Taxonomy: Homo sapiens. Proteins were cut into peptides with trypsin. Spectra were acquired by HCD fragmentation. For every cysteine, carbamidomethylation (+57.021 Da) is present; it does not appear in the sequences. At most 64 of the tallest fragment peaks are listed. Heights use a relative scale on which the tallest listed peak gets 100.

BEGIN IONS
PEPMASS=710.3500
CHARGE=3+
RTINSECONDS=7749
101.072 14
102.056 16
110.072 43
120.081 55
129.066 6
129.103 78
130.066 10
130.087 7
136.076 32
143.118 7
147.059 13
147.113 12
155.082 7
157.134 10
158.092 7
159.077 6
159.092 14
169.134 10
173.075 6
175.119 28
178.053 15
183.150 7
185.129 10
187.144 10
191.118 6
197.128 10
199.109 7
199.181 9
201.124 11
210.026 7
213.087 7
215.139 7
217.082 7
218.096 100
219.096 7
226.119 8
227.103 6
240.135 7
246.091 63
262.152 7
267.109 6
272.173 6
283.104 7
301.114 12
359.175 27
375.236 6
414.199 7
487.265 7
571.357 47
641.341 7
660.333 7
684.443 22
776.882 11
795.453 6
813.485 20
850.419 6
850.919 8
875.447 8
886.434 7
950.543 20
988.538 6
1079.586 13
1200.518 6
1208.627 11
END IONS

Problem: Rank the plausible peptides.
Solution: [Carbamyl]-MALAFSEQEEHELPVLSR - 99%

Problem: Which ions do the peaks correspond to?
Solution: 218.096 -> a(2), 246.091 -> b(2), 120.081 -> imm F, 571.357 -> y(5), 110.072 -> imm H, 175.119 -> y(1), 359.175 -> b(3), 684.443 -> y(6), 813.485 -> y(7), 950.543 -> y(8), 102.056 -> imm E, 101.072 -> imm Q, 1079.586 -> y(9), 147.059 -> a(1), 1208.627 -> y(10), 201.124 -> int. LS, 776.882 -> y(13)^2, 185.129 -> int. AL, 157.134 -> int. AL-CO, 197.128 -> int. PV, 169.134 -> int. PV-CO, 850.919 -> y(14)^2 13C, 660.333 -> y(11)-NH3^2, 262.152 -> y(2), 217.082 -> int. SE, 158.092 -> y(1)-NH3, 267.109 -> int. EH, 850.419 -> y(14)^2, 375.236 -> y(3)